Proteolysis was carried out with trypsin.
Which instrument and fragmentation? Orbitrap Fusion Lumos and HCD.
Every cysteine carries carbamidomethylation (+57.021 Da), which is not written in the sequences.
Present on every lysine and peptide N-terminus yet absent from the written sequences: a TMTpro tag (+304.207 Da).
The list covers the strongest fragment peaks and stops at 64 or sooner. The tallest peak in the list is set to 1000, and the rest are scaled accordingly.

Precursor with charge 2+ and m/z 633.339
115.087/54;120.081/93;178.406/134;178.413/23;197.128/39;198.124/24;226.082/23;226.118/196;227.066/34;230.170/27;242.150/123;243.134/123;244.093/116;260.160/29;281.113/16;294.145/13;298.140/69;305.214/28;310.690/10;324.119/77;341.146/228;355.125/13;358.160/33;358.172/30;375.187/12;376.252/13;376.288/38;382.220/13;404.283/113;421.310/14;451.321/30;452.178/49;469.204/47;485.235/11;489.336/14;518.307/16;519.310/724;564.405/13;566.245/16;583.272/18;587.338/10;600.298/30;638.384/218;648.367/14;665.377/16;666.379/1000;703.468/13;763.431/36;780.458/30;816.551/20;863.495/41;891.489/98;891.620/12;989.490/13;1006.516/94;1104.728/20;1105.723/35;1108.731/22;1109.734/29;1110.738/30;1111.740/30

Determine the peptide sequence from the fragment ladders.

With a charge of 2+, the precursor at m/z 633.339 amounts to 1264.663 Da as a neutral molecule.

Start at 19.018 (water plus a proton) and follow the y series from the C-terminus:
y2 260.160: +241.142 = a gap that could be L/I + Q
y3 375.187: +115.027 = D
y5 600.298: +225.111 = a gap that could be P + Q
From the final y ion to the full peptide (MH+): 665.37 = unidentified residues

From the N-terminus, the b series, with one proton (1.007) as its origin:
b1 404.283: +403.276 = V with the terminal +304.21
b2 519.310: +115.027 = D
b3 666.379: +147.069 = F
b4 763.431: +97.052 = P
b5 891.489: +128.058 = Q
b6 1006.516: +115.027 = D
What is left from the last b ion to MH+ less water: 241.14 = a gap that could be L/I + Q

From these steps alone: VDFPQD{241.142}.

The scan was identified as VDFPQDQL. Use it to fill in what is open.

241.142 = QL (calculated 241.143)
Peptide mass: 1264.662 Da (calculated).

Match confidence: 99%
Explained peaks:
m/z 666.38: b3
m/z 519.31: b2
m/z 341.15: internal PQD
m/z 638.38: a3
m/z 226.12: internal PQ
m/z 243.13: y2-NH3
m/z 242.15: y2-H2O
m/z 244.09: internal QD
m/z 404.28: b1
m/z 891.49: b5
m/z 1006.52: b6
m/z 120.08: F immonium
m/z 469.20: internal PQDQ
m/z 863.50: a5
m/z 376.29: a1
m/z 763.43: b4
m/z 358.16: y3-NH3
m/z 600.30: y5
m/z 260.16: y2
m/z 305.21: whole tag
m/z 198.12: internal PQ-CO
m/z 583.27: y5-NH3
m/z 648.37: b3-H2O
m/z 989.49: b6-NH3
m/z 375.19: y3
m/z 485.24: y4-H2O